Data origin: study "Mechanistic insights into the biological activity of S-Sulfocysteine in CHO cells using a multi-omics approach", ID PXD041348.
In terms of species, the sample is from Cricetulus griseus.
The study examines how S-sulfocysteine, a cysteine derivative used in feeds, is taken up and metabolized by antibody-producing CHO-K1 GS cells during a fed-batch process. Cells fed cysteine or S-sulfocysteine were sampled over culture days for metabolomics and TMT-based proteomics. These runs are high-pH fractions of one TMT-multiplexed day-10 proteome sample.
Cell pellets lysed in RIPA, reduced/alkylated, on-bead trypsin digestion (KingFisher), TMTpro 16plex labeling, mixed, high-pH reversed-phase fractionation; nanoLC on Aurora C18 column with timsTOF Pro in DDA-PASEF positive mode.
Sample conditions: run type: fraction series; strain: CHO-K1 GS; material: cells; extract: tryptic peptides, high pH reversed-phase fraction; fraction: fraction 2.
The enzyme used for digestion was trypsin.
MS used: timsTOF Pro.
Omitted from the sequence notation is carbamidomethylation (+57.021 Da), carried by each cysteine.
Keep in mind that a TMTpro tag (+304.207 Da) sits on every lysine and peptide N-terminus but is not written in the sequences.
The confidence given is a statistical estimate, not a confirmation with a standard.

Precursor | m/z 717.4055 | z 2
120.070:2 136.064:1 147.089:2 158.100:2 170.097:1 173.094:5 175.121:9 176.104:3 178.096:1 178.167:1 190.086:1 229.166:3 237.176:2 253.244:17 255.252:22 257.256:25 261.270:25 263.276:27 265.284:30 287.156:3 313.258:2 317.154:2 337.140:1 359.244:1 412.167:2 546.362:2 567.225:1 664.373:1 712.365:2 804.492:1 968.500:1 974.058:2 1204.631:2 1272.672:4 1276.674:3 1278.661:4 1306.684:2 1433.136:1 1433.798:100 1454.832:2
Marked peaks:
175.121 y1
359.244 y3
546.362 b3
712.365 y6-H2O
1433.798 precursor
Proposed peptide: AAVTGQNEAIR
Est. probability: 90%
PTMs: only the fixed ones; Calculated monoisotopic mass: 1432.7959 Da; Cleavages seen: 3 of 10; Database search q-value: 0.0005; Measured neutral mass: 1432.796 Da; Stretches of unproven order: A1-V3, T4-E8, A9-I10